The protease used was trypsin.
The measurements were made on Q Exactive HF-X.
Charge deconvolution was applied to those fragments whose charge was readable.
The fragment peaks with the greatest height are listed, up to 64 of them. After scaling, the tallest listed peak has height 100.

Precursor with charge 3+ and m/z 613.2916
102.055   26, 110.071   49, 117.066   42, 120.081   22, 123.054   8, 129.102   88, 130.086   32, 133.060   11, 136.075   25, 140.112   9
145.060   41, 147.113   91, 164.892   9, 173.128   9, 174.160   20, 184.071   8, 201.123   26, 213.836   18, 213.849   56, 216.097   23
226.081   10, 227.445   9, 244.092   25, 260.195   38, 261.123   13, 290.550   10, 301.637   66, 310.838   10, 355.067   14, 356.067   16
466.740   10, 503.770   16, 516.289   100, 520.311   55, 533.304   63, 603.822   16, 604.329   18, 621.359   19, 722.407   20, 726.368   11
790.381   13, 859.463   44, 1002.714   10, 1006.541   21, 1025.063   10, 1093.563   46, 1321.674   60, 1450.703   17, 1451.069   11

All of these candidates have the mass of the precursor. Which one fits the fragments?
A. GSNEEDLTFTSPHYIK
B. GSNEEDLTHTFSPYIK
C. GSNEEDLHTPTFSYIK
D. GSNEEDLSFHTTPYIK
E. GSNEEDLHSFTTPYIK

Choice D, GSNEEDLSFHTTPYIK. Matched b and y ion counts: 8 for A, 9 for B, 8 for C, 14 for D and 11 for E.

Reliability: secure, 99%
Marked peaks: 147.113 = y1, 260.195 = y2, 520.311 = y4, 621.359 = y5, 722.407 = y6, 859.463 = y7, 1006.541 = y8, 503.770 = y8^2, 1093.563 = y9, 603.822 = y10^2, 1321.674 = y11, 1450.703 = y12, 790.381 = y13^2, 145.060 = b2, 129.102 = y1-18, 130.086 = y1-17, 604.329 = y5-17, 117.066 = a2, 173.128 = int. LS-28, 201.123 = int. LS, 216.097 = int. NE-28, 226.081 = int. NE-18, 244.092 = int. NE, 261.123 = int. PY, 102.055 = imm E, 110.071 = imm H, 120.081 = imm F, 136.075 = imm Y